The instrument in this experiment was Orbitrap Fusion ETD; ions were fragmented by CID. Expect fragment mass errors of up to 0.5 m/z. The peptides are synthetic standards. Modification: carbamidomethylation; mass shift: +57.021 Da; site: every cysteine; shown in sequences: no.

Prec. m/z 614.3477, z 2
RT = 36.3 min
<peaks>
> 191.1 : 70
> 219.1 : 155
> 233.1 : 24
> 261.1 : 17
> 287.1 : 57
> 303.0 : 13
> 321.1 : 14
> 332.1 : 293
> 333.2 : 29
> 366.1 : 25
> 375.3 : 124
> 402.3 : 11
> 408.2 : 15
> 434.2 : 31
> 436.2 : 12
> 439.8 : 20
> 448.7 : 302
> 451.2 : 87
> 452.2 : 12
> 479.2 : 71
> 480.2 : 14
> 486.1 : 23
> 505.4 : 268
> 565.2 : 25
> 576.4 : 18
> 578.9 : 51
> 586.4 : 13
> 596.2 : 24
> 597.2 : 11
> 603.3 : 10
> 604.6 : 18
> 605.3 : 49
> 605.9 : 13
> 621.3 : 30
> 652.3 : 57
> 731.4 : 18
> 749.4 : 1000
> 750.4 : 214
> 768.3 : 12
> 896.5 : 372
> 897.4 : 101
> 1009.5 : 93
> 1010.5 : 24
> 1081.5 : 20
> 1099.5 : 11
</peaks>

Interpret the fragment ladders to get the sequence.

Precursor at m/z 614.3477 and 2+, hence neutral mass 1226.681 Da.

The y ladder begins at 19.018 (water plus a proton) and is read from the C-terminus:
y(n) 402.3: +383.3 = a stretch that the mass alone does not identify
y(n) 565.2: +162.9 = Y
y(n) 652.3: +87.1 = S
y(n) 749.4: +97.1 = P
y(n) 896.5: +147.1 = F
y(n) 1009.5: +113.0 = L/I
Intact peptide (MH+) less the final y ion: 218.2 = maybe A + F, or A + M(+15.99), or M + S; order not shown

b series read N-terminus first; origin at a proton (1.007):
b2 219.1: +218.1 = maybe A + F, or A + M(+15.99), or M + S; order not shown
b3 332.1: +113.0 = L/I
b4 479.2: +147.1 = F
b(n) 1081.5: +602.3 = a stretch that the mass alone does not identify
The gap from the last b ion to the whole peptide (MH+, less water) is 128.2, which corresponds to K/Q

Between the cleavages of b 1081.5 and y 402.3, by the precursor mass: 255.1 = maybe R + V; order not shown

What the steps support is <gap 218.1>LFPSY<gap 255.1>(K/Q); they leave the rest open. L stands for leucine or isoleucine, which have the same mass.

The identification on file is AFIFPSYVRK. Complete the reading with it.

- AF: calculated 218.106, observed 218.1
- VR: calculated 255.170, observed 255.1
Calculated mass 1226.681 Da; observed 1226.681 Da.

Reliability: near certain, 99%
Fragment matches: 749.4 (y6), 896.5 (y7), 448.7 (y7²⁺), 332.1 (b3), 505.4 (y8²⁺), 750.4 (y6 M+1), 219.1 (b2), 375.3 (y6²⁺), 897.4 (y7 M+1), 1009.5 (y8), 451.2 (a4), 479.2 (b4), 191.1 (a2), 652.3 (y5), 578.9 (y9²⁺), 605.3 (prec-H2O²⁺), 565.2 (y4), 366.1 (y6-H2O²⁺), 1010.5 (y8 M+1), 1081.5 (b9), 480.2 (b4 M+1), 402.3 (y3)